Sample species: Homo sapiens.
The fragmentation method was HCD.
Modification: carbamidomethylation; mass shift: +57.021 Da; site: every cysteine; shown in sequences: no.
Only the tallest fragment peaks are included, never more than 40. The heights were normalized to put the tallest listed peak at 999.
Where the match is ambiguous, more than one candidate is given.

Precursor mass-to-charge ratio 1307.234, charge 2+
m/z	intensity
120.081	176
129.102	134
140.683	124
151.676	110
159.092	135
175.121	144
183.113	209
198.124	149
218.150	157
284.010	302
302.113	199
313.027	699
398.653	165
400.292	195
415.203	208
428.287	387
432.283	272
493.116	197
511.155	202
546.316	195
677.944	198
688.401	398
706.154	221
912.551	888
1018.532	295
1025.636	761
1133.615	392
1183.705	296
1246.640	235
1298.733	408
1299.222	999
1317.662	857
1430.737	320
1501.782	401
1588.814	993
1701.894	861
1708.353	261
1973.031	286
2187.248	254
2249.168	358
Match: KSLVTLGNVISALADLSQDAANTLAK (90%)
Modifications: none | Formula: C113H197N31O39 | Monoisotopic mass: 2612.4385 Da | Explained intensity: 61% | Bonds covered: 12 of 25 | From protein: Kinesin-like protein KIF16B (KIF16B, Q96L93) | Protein's organism: Homo sapiens | Measured neutral mass: 2612.453 Da | Order taken from the database: K1-V4, T5-V9, D15-L16, S17-D19, T23-L24, A25-K26
Explained peaks:
120.081	176	?
129.102	134	y1-H2O
140.683	124	?
151.676	110	?
159.092	135	?
175.121	144	?
183.113	209	?
198.124	149	b2-H2O
218.150	157	y2
284.010	302	?
302.113	199	?
313.027	699	?
398.653	165	?
400.292	195	a4
415.203	208	?
428.287	387	b4
432.283	272	y4
493.116	197	?
511.155	202	?
546.316	195	y5
677.944	198	?
688.401	398	y7
706.154	221	?
912.551	888	b9
1018.532	295	y10
1025.636	761	b10
1133.615	392	b23-NH3++
1183.705	296	b12
1246.640	235	y12
1298.733	408	p-NH3++
1299.222	999	?
1317.662	857	y13
1430.737	320	y14
1501.782	401	y15
1588.814	993	y16
1701.894	861	y17
1708.353	261	?
1973.031	286	?
2187.248	254	?
2249.168	358	?